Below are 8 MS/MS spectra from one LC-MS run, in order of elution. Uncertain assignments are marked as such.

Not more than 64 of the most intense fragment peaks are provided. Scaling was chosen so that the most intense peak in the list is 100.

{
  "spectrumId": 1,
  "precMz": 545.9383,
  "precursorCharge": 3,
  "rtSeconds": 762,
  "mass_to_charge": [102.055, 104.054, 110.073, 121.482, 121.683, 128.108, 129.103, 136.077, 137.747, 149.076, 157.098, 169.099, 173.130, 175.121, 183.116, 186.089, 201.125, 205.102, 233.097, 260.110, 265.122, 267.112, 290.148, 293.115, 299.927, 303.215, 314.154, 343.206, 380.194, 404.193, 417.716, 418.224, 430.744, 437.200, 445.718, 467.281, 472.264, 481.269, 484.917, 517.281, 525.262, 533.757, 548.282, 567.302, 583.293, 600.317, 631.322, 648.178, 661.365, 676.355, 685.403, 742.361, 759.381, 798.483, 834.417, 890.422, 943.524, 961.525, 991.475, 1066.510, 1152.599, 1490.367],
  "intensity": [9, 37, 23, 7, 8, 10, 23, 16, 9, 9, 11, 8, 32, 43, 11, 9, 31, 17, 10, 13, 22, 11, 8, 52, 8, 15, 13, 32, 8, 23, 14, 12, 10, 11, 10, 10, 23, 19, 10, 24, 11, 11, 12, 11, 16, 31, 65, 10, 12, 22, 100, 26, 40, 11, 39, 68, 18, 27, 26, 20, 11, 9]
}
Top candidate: VGENAVMTPHPGEAAR - fairly high
Mods: none | From protein: Bifunctional NAD(P)H-hydrate repair enzyme (nnrD, A0A4P6HJD6) | Residues: 380-395
Peak assignments: y1 at 175.121, y6 at 600.317, y8 at 834.417, y8++ at 417.716, y10 at 1066.510, y10++ at 533.757, y11++ at 583.293, b2 at 157.098, a2 at 129.103, immonium E at 102.055, immonium M at 104.054, immonium H at 110.073
Probable second peptide in the scan: VTMQNLNDR [z=2] - b2 at 201.125, y2 at 290.148, y3 at 404.193, y5 at 631.322, y6 at 759.381, y7 at 890.422

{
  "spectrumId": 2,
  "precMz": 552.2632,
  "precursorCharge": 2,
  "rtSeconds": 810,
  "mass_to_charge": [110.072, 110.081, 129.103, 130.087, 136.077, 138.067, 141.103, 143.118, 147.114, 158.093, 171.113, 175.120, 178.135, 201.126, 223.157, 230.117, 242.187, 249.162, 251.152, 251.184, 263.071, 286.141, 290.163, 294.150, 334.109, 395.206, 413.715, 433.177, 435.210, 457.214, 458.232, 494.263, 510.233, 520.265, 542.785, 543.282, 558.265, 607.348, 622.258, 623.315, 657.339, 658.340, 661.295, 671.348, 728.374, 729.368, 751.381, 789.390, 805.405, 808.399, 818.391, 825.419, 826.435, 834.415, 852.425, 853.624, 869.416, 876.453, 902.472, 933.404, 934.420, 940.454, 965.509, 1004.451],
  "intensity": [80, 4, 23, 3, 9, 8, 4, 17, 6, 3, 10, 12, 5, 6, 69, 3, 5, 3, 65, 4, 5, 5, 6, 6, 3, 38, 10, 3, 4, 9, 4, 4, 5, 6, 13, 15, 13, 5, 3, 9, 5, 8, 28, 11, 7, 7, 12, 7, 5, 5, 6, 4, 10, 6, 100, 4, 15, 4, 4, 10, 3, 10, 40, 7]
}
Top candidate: VADM[+15.9949]LTYM[+15.9949]K - fairly high
Mods: oxidation on M4 and oxidation on M8 | From protein: MBL fold metallo-hydrolase (C3Y92_04040, A0A4P6HJ40) | Residues: 322-330
Peak assignments: y1 at 147.114, y2 at 294.150, y3 at 457.214, y4 at 558.265, y5 at 671.348, y6 at 818.391, y7 at 933.404, y8 at 1004.451, b2 at 171.113, b3 at 286.141, b4 at 433.177, y1-H2O at 129.103, y1-NH3 at 130.087, y4-CH4SO at 494.263, y5-CH4SO at 607.348, y7-CH4SO at 869.416, y8-CH4SO at 940.454, a2 at 143.118, parent-CH4SO++ at 520.265, immonium Y at 136.077
Probable second peptide in the scan: HLTQLDGYR [z=2] - y1 at 175.120, b2 at 251.152, y3 at 395.206, y4 at 510.233, y5 at 623.315, y6 at 751.381, y7 at 852.425, y8 at 965.509

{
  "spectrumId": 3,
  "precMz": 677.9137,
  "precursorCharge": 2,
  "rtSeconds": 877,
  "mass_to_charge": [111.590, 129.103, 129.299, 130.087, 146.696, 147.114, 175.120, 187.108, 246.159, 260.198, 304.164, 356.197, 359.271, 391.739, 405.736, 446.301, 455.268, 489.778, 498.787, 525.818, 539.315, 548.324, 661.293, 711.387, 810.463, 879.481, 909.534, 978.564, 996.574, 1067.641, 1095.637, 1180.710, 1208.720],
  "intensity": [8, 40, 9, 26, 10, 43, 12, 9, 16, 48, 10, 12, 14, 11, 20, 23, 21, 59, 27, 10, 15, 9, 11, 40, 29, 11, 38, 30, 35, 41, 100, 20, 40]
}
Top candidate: LRAQGGQVVSVIK - high
Mods: none | From protein: Alanine racemase (alr, A0A4P6HMI6) | Residues: 24-36
Peak assignments: y1 at 147.114, y2 at 260.198, y3 at 359.271, y4 at 446.301, b7 at 711.387, b7++ at 356.197, b8 at 810.463, b8++ at 405.736, b9 at 909.534, b9++ at 455.268, b10 at 996.574, b10++ at 498.787, b11 at 1095.637, b11++ at 548.324, b12 at 1208.720, y1-H2O at 129.103, y1-NH3 at 130.087, y11-H2O at 1067.641, b10-H2O at 978.564, b10-H2O++ at 489.778, b11-H2O++ at 539.315, int VS at 187.108

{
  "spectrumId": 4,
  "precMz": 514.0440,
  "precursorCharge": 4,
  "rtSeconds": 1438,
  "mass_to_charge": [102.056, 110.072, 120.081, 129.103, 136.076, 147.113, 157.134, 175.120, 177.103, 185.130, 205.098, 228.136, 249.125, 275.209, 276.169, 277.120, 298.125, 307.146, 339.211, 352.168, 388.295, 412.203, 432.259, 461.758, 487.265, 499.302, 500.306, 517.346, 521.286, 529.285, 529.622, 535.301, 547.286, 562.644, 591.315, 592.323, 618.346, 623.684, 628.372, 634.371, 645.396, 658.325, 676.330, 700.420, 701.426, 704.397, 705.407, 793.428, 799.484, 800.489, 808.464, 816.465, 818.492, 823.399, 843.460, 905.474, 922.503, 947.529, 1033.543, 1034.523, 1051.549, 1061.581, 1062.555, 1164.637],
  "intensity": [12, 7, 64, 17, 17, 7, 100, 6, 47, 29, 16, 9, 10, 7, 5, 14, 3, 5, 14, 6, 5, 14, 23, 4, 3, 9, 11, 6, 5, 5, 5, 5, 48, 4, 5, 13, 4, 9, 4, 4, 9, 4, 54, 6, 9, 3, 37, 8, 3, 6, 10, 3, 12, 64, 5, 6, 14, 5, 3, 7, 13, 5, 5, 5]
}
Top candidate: AIALVHNGIIENYQEIKK - high
Mods: none | From protein: Glutamine--fructose-6-phosphate aminotransferase [isomerizing] (glmS, A0A4P6HLN2) | Residues: 95-112
Peak assignments: y1 at 147.113, y2 at 275.209, y3 at 388.295, y4 at 517.346, y5 at 645.396, y6 at 808.464, y7 at 922.503, y7++ at 461.758, y8 at 1051.549, y9 at 1164.637, y13++ at 793.428, y13+++ at 529.285, y16+++ at 623.684, b2 at 185.130, y1-H2O at 129.103, y4-NH3 at 500.306, y5-NH3 at 628.372, y7-NH3 at 905.474, y8-H2O at 1033.543, y8-NH3 at 1034.523, a2 at 157.134, immonium E at 102.056, immonium H at 110.072, immonium Y at 136.076, y13+++ iso1 at 529.622
Probable second peptide in the scan: GFFEDGVTR [z=2] - y1 at 175.120, b2 at 205.098, y2 at 276.169, b3 at 352.168, y4 at 432.259, y5 at 547.286, y6 at 676.330, y7 at 823.399

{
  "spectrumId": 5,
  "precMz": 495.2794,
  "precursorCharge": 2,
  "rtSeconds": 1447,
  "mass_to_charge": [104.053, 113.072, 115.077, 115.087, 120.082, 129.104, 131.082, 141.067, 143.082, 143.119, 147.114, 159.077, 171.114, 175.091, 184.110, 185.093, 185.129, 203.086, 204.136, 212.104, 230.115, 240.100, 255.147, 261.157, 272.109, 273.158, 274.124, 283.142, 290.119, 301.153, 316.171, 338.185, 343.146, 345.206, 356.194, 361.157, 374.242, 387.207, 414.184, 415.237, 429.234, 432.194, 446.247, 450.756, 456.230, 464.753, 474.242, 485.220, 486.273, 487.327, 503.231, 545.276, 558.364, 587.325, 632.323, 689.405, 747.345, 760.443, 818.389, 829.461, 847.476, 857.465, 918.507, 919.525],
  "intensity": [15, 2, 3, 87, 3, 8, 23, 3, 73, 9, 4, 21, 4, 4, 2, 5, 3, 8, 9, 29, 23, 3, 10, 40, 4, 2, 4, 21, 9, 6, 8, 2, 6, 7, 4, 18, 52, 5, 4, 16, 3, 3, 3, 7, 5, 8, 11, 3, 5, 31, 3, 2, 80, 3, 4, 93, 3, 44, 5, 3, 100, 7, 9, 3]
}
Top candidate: AASAMAILGGK - high
Mods: none | From protein: Periplasmic [NiFe] hydrogenase large subunit (C3Y92_13770, A0A4V0YR16) | Residues: 215-225
Peak assignments: y1 at 147.114, y2 at 204.136, y3 at 261.157, y4 at 374.242, y5 at 487.327, y6 at 558.364, y7 at 689.405, y7++ at 345.206, y8 at 760.443, y9 at 847.476, y10 at 918.507, b2 at 143.082, b3 at 230.115, b4 at 301.153, b5 at 432.194, b6 at 503.231, y1-H2O at 129.104, y9-H2O at 829.461, y9-H2O++ at 415.237, y10-H2O++ at 450.756, b3-H2O at 212.104, b4-H2O at 283.142, b5-H2O at 414.184, b6-H2O at 485.220, a2 at 115.087, a4 at 273.158, parent-H2O++ at 486.273, int AS-CO at 131.082, int AS-H2O at 141.067, int LG-CO at 143.119, int AS at 159.077, int LG at 171.114, int AM-CO at 175.091, int AI at 185.129, int AM at 203.086, int SAM-H2O at 272.109, int AMA at 274.124, int SAM at 290.119, int MAI at 316.171, int ASAM at 361.157, int AMAI at 387.207, immonium M at 104.053

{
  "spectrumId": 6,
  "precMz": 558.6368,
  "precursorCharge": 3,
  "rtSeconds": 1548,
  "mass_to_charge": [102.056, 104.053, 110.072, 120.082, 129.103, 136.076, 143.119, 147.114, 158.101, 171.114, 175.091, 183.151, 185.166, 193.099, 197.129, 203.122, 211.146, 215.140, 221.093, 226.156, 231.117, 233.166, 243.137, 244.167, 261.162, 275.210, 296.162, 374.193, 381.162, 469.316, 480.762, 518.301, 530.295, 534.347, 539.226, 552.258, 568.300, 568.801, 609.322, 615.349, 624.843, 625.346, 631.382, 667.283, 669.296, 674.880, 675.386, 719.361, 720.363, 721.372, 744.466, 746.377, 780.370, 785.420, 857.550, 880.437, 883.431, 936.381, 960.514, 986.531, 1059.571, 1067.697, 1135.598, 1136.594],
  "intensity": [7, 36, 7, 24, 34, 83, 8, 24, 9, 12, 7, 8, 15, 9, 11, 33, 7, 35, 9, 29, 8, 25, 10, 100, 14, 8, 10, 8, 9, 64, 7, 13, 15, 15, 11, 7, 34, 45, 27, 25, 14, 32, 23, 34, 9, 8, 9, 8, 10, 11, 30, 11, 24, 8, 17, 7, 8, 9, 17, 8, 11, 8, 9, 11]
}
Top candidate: ELAMGIVTLHPHMPK - high
Mods: none | From protein: Menaquinol oxidoreductase (C3Y92_18535, A0A4P6HPB2) | Residues: 234-248
Peak assignments: y1 at 147.114, y2 at 244.167, y5 at 609.322, y6 at 746.377, y8 at 960.514, y8++ at 480.762, y9++ at 530.295, y11++ at 615.349, b2 at 243.137, y1-H2O at 129.103, y2-H2O at 226.156, b3-H2O at 296.162, a1 at 102.056, a2 at 215.140, immonium M at 104.053, immonium H at 110.072

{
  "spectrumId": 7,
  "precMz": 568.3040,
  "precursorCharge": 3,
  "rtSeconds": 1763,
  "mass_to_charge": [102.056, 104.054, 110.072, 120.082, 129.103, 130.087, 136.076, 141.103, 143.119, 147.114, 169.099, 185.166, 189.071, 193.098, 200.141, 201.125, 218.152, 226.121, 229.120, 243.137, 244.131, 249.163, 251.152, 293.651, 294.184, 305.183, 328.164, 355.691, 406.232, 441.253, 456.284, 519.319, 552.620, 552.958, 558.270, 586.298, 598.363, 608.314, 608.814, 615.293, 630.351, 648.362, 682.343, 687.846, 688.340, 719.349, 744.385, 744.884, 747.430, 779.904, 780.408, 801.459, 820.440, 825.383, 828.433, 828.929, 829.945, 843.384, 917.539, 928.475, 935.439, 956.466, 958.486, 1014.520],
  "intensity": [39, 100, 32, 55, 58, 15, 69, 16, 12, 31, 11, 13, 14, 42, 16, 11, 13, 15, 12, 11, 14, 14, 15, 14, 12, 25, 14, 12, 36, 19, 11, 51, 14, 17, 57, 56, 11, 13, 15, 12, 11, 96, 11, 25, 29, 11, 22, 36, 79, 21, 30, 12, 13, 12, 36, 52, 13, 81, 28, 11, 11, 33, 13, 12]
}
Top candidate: LHSYGPMGLVELTSAK - high
Mods: none | From protein: Gamma-glutamyl phosphate reductase (proA, A0A4P6HM51) | Residues: 393-408
Peak assignments: y1 at 147.114, y2 at 218.152, y3 at 305.183, y4 at 406.232, y5 at 519.319, y6 at 648.362, y7 at 747.430, y9 at 917.539, b2 at 251.152, b5 at 558.270, b6++ at 328.164, b8 at 843.384, b9 at 956.466, y1-H2O at 129.103, y1-NH3 at 130.087, y2-H2O at 200.141, y2-NH3 at 201.125, y6-H2O at 630.351, b8-H2O at 825.383, a9 at 928.475, int MG at 189.071, int VE at 229.120, int EL at 243.137, immonium E at 102.056, immonium M at 104.054, immonium H at 110.072, immonium Y at 136.076

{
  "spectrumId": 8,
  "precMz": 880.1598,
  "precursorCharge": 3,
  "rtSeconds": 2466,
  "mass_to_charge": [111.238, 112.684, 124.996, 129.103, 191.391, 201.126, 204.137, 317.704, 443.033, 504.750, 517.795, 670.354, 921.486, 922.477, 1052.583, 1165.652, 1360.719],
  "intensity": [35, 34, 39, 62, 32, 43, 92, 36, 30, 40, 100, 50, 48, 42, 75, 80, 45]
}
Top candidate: RGLDIDPATILITNGSQQSLDLLGK - low
Peak assignments: y2 at 204.137, y13 at 1360.719, b6 at 670.354, b10 at 1052.583, b11 at 1165.652, y1-H2O at 129.103, b9-H2O at 921.486, b9-NH3 at 922.477, b10-H2O++ at 517.795, int SL at 201.126

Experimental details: The sample: material: cells; genotype: wild type; treatment: electron donor: ethanol; dose: 20 mM; medium: sulfate basal medium with cobalt and vitamin B12; time: mid-exponential phase. Digestion was done with trypsin. Peptides were fragmented with HCD and the spectra were recorded on Orbitrap Exploris 480.